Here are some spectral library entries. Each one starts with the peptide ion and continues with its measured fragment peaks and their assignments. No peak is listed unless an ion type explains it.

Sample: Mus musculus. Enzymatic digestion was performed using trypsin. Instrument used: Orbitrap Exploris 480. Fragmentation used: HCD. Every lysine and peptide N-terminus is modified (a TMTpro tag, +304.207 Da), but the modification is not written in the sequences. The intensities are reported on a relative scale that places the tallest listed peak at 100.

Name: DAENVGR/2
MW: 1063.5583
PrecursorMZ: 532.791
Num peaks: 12
157.1095 53 y1-H2O
158.0936 12 y1-NH3
175.1202 37 y1
215.1154 12 y2-NH3
232.1424 7 y2
420.2444 9 b1
428.2281 11 y4-NH3
445.2552 21 y4
491.2823 11 b2
620.3253 21 b3
645.3355 100 y6
734.3691 33 b4
Posterior probability: 99%

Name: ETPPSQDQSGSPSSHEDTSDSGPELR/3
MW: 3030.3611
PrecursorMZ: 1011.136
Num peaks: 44
158.0935 6 y1-NH3
175.1202 23 y1
185.0934 5 int PS
225.0998 5 int SH
244.0949 5 int QD
288.2055 32 y2
305.2166 9 tag ion
406.2653 6 a1
409.1858 5 int PSSH
434.2604 40 b1
507.3141 9 a2
514.3021 10 y4
517.2986 12 b2-H2O
525.2336 20 int PPSQD
535.3088 100 b2
571.3249 10 y5
658.3566 83 y6
671.8023 12 y12++
715.3189 14 y13++
773.3839 6 y7
807.3611 31 y15++
816.4472 16 b5
860.4177 16 y8
870.3834 5 y17-H2O++
944.5074 12 b6
961.4668 41 y9
1005.4647 14 precursor-NH3+++
1035.9719 5 b17++
1059.5364 20 b7
1076.4930 30 y10
1187.5243 7 b20++
1200.5261 5 y23++
1205.5377 38 y11
1249.0482 13 y24++
1331.6503 6 b10
1342.5969 15 y12
1343.5983 17 y12 isotope
1418.6858 12 b11
1429.6283 13 y13
1516.6677 7 y14
1517.6663 8 y14 isotope
1595.7063 5 y15-H2O
1613.7172 29 y15
1614.7186 34 y15 isotope
Posterior probability: 99%

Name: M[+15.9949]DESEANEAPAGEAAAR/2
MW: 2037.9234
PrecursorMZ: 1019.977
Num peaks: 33
175.1200 12 y1
305.2162 6 tag ion
317.1948 2 y3
355.1632 4 int PAGE
388.2332 13 y4
452.2524 3 b1
497.2384 3 int PAGEAA
503.2820 12 b2-CH4SO
567.2802 5 b2
574.2983 5 y6
632.3260 6 b3-CH4SO
645.3362 2 y7
719.3583 4 b4-CH4SO
725.3624 5 y8-NH3
742.3899 23 y8
813.4263 28 y9
848.4001 6 b5-CH4SO
912.4012 4 b5
919.4387 5 b6-CH4SO
942.4686 5 y10
987.9761 100 precursor-CH4SO++
1033.4829 4 b7-CH4SO
1056.5129 6 y11
1127.5519 17 y12
1162.5259 13 b8-CH4SO
1226.5254 5 b8
1233.5623 12 b9-CH4SO
1256.5936 8 y13
1297.5608 7 b9
1343.6290 13 y14
1454.6624 4 y15-H2O
1472.6710 23 y15
1587.7023 8 y16
Posterior probability: 99%